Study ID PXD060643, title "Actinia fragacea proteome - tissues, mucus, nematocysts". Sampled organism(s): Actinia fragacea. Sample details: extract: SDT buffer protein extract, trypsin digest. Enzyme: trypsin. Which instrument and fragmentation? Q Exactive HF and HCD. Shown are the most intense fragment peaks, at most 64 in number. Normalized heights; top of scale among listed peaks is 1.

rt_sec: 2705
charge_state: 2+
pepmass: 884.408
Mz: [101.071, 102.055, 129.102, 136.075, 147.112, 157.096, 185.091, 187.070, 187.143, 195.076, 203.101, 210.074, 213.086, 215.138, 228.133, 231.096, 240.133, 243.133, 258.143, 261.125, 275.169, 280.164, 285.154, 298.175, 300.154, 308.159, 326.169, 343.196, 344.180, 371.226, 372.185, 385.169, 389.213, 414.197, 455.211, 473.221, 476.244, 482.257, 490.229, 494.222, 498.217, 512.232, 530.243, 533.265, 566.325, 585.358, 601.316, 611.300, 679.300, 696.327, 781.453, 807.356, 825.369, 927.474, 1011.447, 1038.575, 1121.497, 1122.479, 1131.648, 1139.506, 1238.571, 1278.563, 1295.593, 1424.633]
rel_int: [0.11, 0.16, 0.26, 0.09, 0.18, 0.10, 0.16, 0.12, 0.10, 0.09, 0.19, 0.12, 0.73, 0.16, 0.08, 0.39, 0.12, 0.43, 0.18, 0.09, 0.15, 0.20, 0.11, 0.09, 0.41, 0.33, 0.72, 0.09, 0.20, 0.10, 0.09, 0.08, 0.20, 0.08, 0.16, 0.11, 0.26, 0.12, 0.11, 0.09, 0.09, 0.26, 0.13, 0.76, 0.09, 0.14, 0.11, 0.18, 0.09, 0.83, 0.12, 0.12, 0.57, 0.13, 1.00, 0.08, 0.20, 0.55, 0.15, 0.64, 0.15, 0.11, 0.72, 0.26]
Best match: ETLEGVQWEYGSNQK (99%)
Elemental formula: C77H114N20O28
Matched intensity: 82%
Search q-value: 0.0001
Source protein: Epoxide hydrolase 1-like (LOC116306879, A0A6P8IZD5)
Residues the ladder does not order: E1-T2
Fragment assignments: [(147.112, "y1"), (275.169, "y2"), (389.213, "y3"), (476.244, "y4"), (533.265, "y5"), (696.327, "y6"), (825.369, "y7"), (1011.447, "y8"), (1139.506, "y9"), (1238.571, "y10"), (1295.593, "y11"), (1424.633, "y12"), (231.096, "b2"), (344.180, "b3"), (473.221, "b4"), (530.243, "b5"), (129.102, "y1-H2O"), (258.143, "y2-NH3"), (372.185, "y3-NH3"), (679.300, "y6-NH3"), (807.356, "y7-H2O"), (1121.497, "y9-H2O"), (1122.479, "y9-NH3"), (1278.563, "y11-NH3"), (213.086, "b2-H2O"), (326.169, "b3-H2O"), (455.211, "b4-H2O"), (512.232, "b5-H2O"), (611.300, "b6-H2O"), (102.055, "a1"), (203.101, "a2"), (157.096, "internal GV"), (187.070, "internal EG"), (187.143, "internal TL-CO"), (215.138, "internal TL"), (228.133, "internal VQ"), (243.133, "internal LE"), (285.154, "internal GVQ"), (300.154, "internal LEG"), (414.197, "internal EGVQ"), (101.071, "Imm-Q"), (136.075, "Imm-Y")]